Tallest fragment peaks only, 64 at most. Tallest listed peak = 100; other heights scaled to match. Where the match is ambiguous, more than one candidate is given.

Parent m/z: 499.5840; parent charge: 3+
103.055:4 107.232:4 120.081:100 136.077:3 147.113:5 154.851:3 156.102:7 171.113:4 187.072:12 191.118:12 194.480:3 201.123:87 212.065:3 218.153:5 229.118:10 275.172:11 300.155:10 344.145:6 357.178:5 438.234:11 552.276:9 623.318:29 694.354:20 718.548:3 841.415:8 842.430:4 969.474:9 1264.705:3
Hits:
- DIDALGAFAANYGAK [99%]
Mods: none
Formula: C67H101N17O22
Calculated mass: 1495.7307 Da
Mass error: -0.4 ppm
Cleavages seen: 11 of 14
Protein match: Aspartate--tRNA(Asp/Asn) ligase (aspS, O32038)
Measured neutral mass: 1495.730 Da
Order not fixed by the main ion series: D1-I2, A4-L5, G6-A7
Peaks accounted for: {"y1": 147.113, "y2": 218.153, "y3": 275.172, "y4": 438.234, "y5": 552.276, "y6": 623.318, "y7": 694.354, "y8": 841.415, "y10": 969.474, "b2": 229.118, "b3": 344.145, "a2": 201.123, "internal-LG": 171.113, "internal-DA": 187.072, "internal-IDA": 300.155, "internal-DALG": 357.178, "Imm-F": 120.081, "Imm-Y": 136.077}

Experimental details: The sample was sourced from Bacillus subtilis subsp. subtilis str. 168. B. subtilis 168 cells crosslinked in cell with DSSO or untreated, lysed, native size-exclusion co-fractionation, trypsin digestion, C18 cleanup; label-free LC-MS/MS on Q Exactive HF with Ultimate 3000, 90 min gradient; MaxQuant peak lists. Digest: trypsin.